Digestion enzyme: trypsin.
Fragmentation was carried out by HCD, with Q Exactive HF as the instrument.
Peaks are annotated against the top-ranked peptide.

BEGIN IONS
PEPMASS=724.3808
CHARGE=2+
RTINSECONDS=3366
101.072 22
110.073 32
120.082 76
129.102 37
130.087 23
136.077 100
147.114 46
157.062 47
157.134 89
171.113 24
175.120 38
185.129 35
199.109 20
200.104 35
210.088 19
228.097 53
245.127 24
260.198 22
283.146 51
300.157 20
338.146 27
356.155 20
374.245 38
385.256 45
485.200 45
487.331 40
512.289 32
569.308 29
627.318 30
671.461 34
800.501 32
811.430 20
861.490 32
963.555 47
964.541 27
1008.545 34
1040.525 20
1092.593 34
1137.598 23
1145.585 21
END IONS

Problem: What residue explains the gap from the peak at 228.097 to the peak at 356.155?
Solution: The step is 128.058; glutamine (Q) has residue mass 128.059 and matches it.

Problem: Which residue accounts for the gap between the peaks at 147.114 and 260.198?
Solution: Measured gap 113.084 versus residue mass 113.084: a match to leucine or isoleucine (L/I).

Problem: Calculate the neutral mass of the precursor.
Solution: The expression (m/z − 1.00728) × 2 evaluates to 1446.747 Da.

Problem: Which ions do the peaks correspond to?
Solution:
- y1 +K, 147.114
- y2 +I, 260.198
- y3 +N, 374.245
- y4 +L, 487.331
- y6 +AL, 671.461
- y7 +E, 800.501
- y8 +Y, 963.555
- y9 +E, 1092.593
- b1 +(fo)-Q, 157.062
- b2 +A, 228.097
- b3 +Q, 356.155
- b4 +E, 485.200
- y1-H2O, 129.102
- y1-NH3, 130.087
- b2-H2O, 210.088
- b3-H2O, 338.146
- a2, 200.104
- int(AL-CO), 157.134
- int(AL), 185.129
- imm(Q), 101.072
- imm(Y), 136.077

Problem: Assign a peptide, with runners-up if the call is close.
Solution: (fo)-QAQEYEALLNIK
Chance of being right: 90%
Could also be: none

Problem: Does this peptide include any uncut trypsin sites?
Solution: There are none.

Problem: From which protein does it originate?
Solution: Keratin, type I cytoskeletal 18 (KRT18, P05783), residues 359 to 370.